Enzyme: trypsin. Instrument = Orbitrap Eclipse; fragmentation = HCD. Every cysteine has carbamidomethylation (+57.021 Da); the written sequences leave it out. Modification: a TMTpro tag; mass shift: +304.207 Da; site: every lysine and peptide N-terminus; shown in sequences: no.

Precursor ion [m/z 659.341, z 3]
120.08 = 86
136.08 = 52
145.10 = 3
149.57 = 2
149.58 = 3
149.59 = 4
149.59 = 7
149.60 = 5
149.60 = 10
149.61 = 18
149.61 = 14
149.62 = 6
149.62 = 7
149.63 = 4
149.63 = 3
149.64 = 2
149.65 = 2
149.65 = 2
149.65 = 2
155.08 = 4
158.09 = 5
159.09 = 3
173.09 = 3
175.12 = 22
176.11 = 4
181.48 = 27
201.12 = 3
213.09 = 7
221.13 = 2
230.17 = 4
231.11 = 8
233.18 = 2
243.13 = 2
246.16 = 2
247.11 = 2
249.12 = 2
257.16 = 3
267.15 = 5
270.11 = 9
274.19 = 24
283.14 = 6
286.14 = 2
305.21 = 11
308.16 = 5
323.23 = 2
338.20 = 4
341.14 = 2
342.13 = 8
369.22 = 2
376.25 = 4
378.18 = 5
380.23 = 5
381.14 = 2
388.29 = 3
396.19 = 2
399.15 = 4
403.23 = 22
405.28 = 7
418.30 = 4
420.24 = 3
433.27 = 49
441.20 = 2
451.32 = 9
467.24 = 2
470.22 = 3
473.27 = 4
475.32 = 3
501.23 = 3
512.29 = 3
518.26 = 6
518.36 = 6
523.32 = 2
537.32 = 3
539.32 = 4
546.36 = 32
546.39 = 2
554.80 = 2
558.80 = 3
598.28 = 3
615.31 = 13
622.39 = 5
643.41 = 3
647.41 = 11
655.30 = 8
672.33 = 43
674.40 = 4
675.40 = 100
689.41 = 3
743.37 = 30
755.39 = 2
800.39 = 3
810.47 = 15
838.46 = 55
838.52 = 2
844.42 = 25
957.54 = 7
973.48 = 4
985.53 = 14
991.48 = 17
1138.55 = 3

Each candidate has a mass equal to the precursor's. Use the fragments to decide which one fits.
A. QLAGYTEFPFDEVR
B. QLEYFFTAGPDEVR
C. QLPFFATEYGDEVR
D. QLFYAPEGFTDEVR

Candidate B: QLEYFFTAGPDEVR. Count of matched b and y ions: 6 for A, 16 for B, 7 for C and 6 for D.

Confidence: almost certain, 99%
Annotated peaks: 175.12: y(1), 274.19: y(2), 403.23: y(3), 518.26: y(4), 615.31: y(5), 308.16: y(5)++, 672.33: y(6), 743.37: y(7), 844.42: y(8), 991.48: y(9), 1138.55: y(10), 433.27: b(1), 546.36: b(2), 675.40: b(3), 838.46: b(4), 985.53: b(5), 158.09: y(1)-NH3, 257.16: y(2)-NH3, 501.23: y(4)-NH3, 598.28: y(5)-NH3, 655.30: y(6)-NH3, 973.48: y(9)-H2O, 405.28: a(1), 518.36: a(2), 647.41: a(3), 810.47: a(4), 957.54: a(5), 145.10: int(TA-CO), 155.08: int(GP), 173.09: int(TA), 213.09: int(PD), 221.13: int(FT-CO), 231.11: int(FT-H2O), 243.13: int(LE), 249.12: int(FT), 270.11: int(GPD), 341.14: int(AGPD), 342.13: int(PDE), 378.18: int(FFT-H2O), 396.19: int(FFT), 399.15: int(GPDE), 441.20: int(PDEV), 120.08: imm F, 136.08: imm Y, 305.21: tag ion